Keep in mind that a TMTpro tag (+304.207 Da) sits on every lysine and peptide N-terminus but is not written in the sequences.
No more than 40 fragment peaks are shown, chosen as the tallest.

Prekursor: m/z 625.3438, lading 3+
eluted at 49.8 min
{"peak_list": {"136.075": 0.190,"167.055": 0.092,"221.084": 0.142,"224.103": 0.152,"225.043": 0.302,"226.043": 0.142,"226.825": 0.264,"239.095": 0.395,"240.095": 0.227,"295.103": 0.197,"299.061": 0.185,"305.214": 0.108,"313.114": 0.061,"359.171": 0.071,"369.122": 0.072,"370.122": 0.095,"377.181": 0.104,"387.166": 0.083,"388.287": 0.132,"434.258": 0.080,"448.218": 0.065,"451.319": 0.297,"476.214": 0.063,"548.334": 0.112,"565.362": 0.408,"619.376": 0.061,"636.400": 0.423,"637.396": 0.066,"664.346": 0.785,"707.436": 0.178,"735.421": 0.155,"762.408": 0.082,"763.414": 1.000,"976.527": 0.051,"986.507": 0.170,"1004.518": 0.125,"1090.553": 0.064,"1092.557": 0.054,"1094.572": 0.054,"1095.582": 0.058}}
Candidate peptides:
* ETEVPGSYAANK (firm, 99%)
Modifications: only the fixed ones; Elemental formula: C70[13C]14H134N16[15N]4O27; Calculated mass: 1873.0078 Da; Explained intensity: 59%; Source protein: Solute-binding protein family 3/N-terminal domain-containing protein (Bd3555, Q6MHI7); Location: 60-71; Observed mass: 1873.010 Da; Order not shown by the fragments: T2-E3, P5-S7
Peaks accounted for: 763.414 (b4) | 664.346 (b3) | 636.400 (y3) | 565.362 (y2) | 451.319 (y1) | 136.075 (imm(Y)) | 707.436 (y4) | 986.507 (b7-H2O) | 735.421 (a4) | 1004.518 (b7) | 548.334 (y2-NH3) | 305.214 (tag ion) | 434.258 (b1) | 476.214 (int. PGSYA) | 619.376 (y3-NH3) | 1095.582 (y8-NH3 iso1) | 1094.572 (y8-NH3) | 976.527 (a7)

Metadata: The sample material stems from Bdellovibrio bacteriovorus HD100. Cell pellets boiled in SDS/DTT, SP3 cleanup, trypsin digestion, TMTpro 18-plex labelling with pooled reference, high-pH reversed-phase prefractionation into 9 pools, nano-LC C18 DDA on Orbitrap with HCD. Recorded for this sample: strain: HD100 and K-12 MG1655; material: cell pellet; genotype: wild type; medium: Ca/HEPES buffer. The peptides result from digestion with trypsin. The spectra were recorded on Orbitrap Fusion Lumos.